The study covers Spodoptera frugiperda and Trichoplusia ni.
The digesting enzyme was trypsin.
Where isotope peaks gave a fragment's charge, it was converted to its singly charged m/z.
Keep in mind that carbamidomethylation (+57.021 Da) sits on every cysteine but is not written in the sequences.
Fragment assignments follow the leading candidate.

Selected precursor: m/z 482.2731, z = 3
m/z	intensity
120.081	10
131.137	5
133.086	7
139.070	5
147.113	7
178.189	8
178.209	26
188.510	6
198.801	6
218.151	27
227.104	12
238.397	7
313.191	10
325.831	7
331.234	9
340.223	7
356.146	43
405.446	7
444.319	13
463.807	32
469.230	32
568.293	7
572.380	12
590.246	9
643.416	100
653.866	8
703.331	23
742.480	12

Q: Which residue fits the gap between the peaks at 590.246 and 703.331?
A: That is a gap of 113.085, so it matches leucine or isoleucine (L/I) (residue mass 113.084).

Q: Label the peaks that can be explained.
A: [(147.113, "y1 +K"), (218.151, "y2 +A"), (331.234, "y3 +L"), (444.319, "y4 +L"), (572.380, "y5 +Q"), (643.416, "y6 +A"), (742.480, "y7 +V"), (590.246, "b5"), (703.331, "b6 +L"), (227.104, "PE internal"), (356.146, "PEE internal"), (469.230, "PEEL internal"), (120.081, "imm. F")]

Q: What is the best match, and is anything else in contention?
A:
- FSPEELVAQLLAK, probability 99%

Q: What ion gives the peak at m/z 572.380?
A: The ion at m/z 572.380 is y5, corresponding to the last 5 residues (QLLAK), charge 1+.

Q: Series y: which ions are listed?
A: y1, y2, y3, y4, y5, y6 and y7.